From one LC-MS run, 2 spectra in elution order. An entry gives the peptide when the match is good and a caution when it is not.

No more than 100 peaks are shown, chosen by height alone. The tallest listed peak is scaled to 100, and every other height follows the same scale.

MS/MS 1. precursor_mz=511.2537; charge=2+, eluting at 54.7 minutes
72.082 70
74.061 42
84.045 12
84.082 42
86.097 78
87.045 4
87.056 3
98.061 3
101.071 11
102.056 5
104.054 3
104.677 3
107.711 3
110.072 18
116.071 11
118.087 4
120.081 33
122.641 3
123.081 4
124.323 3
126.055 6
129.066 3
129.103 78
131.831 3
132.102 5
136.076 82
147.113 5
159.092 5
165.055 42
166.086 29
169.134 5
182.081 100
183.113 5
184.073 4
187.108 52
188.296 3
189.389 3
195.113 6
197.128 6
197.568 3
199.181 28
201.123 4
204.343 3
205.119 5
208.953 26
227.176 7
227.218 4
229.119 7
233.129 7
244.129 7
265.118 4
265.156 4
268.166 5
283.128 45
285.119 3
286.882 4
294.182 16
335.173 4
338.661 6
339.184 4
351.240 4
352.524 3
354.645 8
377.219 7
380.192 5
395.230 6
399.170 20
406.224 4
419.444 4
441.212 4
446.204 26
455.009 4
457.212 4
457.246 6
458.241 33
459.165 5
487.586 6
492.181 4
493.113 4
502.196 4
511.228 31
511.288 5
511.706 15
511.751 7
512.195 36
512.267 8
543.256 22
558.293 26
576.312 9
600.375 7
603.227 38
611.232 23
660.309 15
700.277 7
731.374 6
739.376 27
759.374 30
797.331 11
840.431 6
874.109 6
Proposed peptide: YPGQPPVTY
How sure: fair
Marked peaks: 182.081 y1; 283.128 y2; 576.312 y5; 446.204 b4; 543.256 b5; 739.376 b7; 840.431 b8; 265.118 y2-H2O; 558.293 y5-H2O; 233.129 a2; 294.182 PPV internal; 380.192 PGQP internal; 395.230 PPVT internal; 72.082 immonium V; 74.061 immonium T; 84.045 immonium Q-NH3; 101.071 immonium Q; 136.076 immonium Y

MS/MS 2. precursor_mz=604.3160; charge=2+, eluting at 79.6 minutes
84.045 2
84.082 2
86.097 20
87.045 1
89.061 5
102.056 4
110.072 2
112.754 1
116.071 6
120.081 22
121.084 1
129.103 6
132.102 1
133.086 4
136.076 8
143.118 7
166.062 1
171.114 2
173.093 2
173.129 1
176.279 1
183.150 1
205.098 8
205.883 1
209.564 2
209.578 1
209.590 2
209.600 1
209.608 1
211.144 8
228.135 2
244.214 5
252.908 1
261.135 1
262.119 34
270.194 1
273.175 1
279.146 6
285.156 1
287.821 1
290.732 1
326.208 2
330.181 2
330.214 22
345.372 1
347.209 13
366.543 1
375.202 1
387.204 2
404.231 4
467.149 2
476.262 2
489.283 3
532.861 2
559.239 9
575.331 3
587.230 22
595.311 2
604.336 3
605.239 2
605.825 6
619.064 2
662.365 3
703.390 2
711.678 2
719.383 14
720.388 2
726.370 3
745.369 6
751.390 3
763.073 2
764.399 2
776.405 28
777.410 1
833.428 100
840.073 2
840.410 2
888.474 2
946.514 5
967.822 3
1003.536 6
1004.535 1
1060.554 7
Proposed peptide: FGGLGGGSVRFGP
How sure: firm
Marked peaks: 116.071 y1; 173.093 y2; 476.262 y4; 575.331 y5; 662.365 y6; 719.383 y7; 776.405 y8; 833.428 y9; 946.514 y10; 1003.536 y11; 1060.554 y12; 205.098 b2; 262.119 b3; 375.202 b4; 888.474 b10; 347.209 a4; 595.311 prec-H2O++; 143.118 GL-CO internal; 171.114 GL internal; 228.135 GGL internal; 285.156 GGLG internal; 86.097 immonium L/I; 120.081 immonium F; 121.084 immonium F 13C; 720.388 y7 13C; 777.410 y8 13C; 1004.535 y11 13C

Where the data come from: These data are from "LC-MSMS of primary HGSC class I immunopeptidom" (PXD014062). Sample organism: Homo sapiens. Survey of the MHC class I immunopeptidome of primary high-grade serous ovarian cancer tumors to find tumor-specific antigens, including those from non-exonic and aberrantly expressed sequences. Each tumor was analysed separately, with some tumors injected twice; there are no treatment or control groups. Tumor homogenized in CHAPS lysis buffer; MHC class I peptides immunoprecipitated with W6/32 antibody beads, dried; nano-LC C18 56-min gradient on Q Exactive HF, data-dependent top-20 MS/MS. Sample details: material: ovarian tumor tissue; clinical group: high-grade serous ovarian carcinoma; extract: MHC class I immunoprecipitated peptides (W6/32). Which protease was used? None; the peptides were measured undigested. The measurements were made on Q Exactive HF.